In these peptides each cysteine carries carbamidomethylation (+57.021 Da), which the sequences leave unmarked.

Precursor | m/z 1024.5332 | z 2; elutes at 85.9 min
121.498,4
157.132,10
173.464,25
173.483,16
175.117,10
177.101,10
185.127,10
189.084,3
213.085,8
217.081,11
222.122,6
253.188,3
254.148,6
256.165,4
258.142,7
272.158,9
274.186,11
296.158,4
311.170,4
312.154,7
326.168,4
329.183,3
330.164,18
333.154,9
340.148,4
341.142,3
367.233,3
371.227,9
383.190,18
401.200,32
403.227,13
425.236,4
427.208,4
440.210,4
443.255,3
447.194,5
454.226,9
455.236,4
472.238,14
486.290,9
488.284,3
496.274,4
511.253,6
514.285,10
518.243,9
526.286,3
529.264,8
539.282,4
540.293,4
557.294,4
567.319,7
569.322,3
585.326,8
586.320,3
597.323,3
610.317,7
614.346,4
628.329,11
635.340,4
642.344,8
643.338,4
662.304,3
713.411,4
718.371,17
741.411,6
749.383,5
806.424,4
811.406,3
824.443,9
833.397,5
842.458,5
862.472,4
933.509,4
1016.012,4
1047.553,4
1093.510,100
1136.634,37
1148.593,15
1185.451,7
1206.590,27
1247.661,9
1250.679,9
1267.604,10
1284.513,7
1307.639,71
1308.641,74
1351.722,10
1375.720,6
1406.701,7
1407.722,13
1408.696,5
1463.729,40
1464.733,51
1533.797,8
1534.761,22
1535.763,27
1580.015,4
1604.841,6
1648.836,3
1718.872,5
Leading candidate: AISELAGVTLPYDTVDEVR (99%)
Modified residues: none
Chemical formula: C90H146N22O32
Theoretical neutral mass: 2047.0474 Da
Backbone bonds with an ion: 14 of 18
Source protein: NADH-ubiquinone oxidoreductase 75 kDa mitochondrial-like protein (ROHU_015528, A0A498NNW4)
Location: 561-579
Organism: Labeo rohita
Assignments: 1093.510 is y9, 1308.641 is y11 13C, 1307.639 is y11, 1464.733 is y13 13C, 1463.729 is y13, 401.200 is b4, 1535.763 is y14 13C, 1206.590 is y10, 1534.761 is y14, 330.164 is ISE internal, 383.190 is b4-H2O, 718.371 is y6, 403.227 is y3, 274.186 is y2, 217.081 is SE internal, 157.132 is a2, 175.117 is y1, 185.127 is b2, 514.285 is b5, 272.158 is b3, 371.227 is GVTL internal, 486.290 is a5, 642.344 is b7, 585.326 is b6, 258.142 is GVT internal, 567.319 is b6-H2O, 1406.701 is y12, 312.154 is ISE-H2O internal, 254.148 is b3-H2O, 741.411 is b8, 833.397 is y7, 842.458 is b9, 1016.012 is precursor-NH3^2, 496.274 is b5-H2O, 614.346 is a7, 713.411 is a8, 189.084 is SE-CO internal

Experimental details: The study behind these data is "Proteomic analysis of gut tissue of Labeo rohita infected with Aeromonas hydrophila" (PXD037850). Species: Labeo rohita. Conditions of this sample: material: intestine tissue; treatment: vehicle (PBS injection); time: 48 hours post infection. Enzyme: trypsin. Peptides were fragmented with HCD and the spectra were recorded on Orbitrap Fusion.